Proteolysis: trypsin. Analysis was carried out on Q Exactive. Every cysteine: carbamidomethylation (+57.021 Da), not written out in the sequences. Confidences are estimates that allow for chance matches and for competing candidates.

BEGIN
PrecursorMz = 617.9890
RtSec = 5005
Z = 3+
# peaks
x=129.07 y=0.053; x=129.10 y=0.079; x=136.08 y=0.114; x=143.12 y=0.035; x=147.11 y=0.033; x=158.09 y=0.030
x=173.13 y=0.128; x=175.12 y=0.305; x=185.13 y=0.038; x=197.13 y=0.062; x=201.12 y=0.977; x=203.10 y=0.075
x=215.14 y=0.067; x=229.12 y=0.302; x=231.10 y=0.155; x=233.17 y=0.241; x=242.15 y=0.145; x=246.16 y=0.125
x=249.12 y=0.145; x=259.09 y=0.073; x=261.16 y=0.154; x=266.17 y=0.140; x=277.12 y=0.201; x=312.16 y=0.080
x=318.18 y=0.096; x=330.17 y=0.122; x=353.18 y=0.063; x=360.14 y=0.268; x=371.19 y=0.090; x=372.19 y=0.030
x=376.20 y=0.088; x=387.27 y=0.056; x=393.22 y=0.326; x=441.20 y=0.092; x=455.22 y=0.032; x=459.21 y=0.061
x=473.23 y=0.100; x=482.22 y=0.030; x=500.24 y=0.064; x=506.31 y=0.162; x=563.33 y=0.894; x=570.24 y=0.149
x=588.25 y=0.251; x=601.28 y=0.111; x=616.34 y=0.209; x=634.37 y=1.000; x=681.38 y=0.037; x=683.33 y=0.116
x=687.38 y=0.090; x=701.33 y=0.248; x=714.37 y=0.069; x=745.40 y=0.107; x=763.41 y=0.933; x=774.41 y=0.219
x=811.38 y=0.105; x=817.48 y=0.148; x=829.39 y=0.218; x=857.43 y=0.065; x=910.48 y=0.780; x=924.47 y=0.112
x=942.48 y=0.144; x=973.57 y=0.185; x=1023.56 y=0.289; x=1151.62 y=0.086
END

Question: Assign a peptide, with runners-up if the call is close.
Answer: DLTEELQIFEAGLFAR
Posterior probability: 99%

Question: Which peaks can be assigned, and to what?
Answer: 175.12 (y1); 246.16 (y2); 393.22 (y3); 506.31 (y4); 563.33 (y5); 634.37 (y6); 763.41 (y7); 910.48 (y8); 1023.56 (y9); 1151.62 (y10); 229.12 (b2); 330.17 (b3); 459.21 (b4); 588.25 (b5); 701.33 (b6); 829.39 (b7); 942.48 (b8); 158.09 (y1-NH3); 376.20 (y3-NH3); 745.40 (y7-H2O); 312.16 (b3-H2O); 441.20 (b4-H2O); 570.24 (b5-H2O); 683.33 (b6-H2O); 811.38 (b7-H2O); 924.47 (b8-H2O); 201.12 (a2); 129.07 (int(AG)); 197.13 (int(LT-H2O)); 203.10 (int(TE-CO)); 215.14 (int(LT)); 231.10 (int(TE)); 233.17 (int(IF-CO)); 242.15 (int(LQ)); 249.12 (int(FE-CO)); 259.09 (int(EE)); 261.16 (int(IF)); 277.12 (int(FE)); 318.18 (int(GLF)); 353.18 (int(ELQ-H2O)); 360.14 (int(TEE)); 371.19 (int(ELQ)); 473.23 (int(LTEE)); 500.24 (int(EELQ))

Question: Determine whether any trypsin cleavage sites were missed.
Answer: No site was missed.